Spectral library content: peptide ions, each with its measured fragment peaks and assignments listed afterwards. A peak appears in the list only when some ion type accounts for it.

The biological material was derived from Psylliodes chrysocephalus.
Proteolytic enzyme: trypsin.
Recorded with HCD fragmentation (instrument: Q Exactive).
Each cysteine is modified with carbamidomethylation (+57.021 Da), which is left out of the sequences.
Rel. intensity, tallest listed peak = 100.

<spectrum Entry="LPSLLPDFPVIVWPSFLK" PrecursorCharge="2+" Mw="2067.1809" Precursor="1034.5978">
<mzs>1544.85 411.26 298.18 496.35 591.35 383.27 524.34 280.17 777.43 1185.70 393.25 876.50 1332.77 506.33 211.14 183.15 669.36 185.09 360.16 1657.93 213.09 989.59 409.28 556.27 1447.79 772.93 159.09 332.16 227.17 167.08 201.12 445.24 1858.05</mzs>
<intensities>100 83 55 41 38 37 31 30 29 22 21 12 11 10 10 10 10 10 9 8 7 7 6 6 5 5 5 4 4 4 4 4 4</intensities>
<ion>"y13" "b4" "b3" "a5" "y5" "a4" "b5" "b3-H2O" "y6" "y10" "b4-H2O" "y7" "y11" "b5-H2O" "b2" "a2" "internal-PDFPVI" "internal-PS" "internal-PDF" "y14" "internal-PD" "y8" "internal-PVIV" "internal-PDFPV" "y12" "y13 2+" "immonium W" "internal-PSF" "internal-LL" "internal-PS-H2O" "internal-SL" "internal-PSFL" "y16"</ion>
</spectrum>
How sure: 99%

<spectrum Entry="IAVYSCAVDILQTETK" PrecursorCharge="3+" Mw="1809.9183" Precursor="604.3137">
<mzs>947.51 719.39 201.12 136.08 606.31 478.25 185.13 129.10 147.11 589.28 229.12 248.16 765.35 832.48 284.20 157.13 588.30 1046.57</mzs>
<intensities>100 99 82 68 58 54 51 49 34 32 31 31 29 29 26 25 23 18</intensities>
<ion>"y8" "y6" "internal-DI-CO" "immonium Y" "y5" "y4" "b2" "y1-H2O" "y1" "y5-NH3" "internal-DI" "y2" "b7" "y7" "b3" "a2" "y5-H2O" "y9"</ion>
</spectrum>
How sure: 99%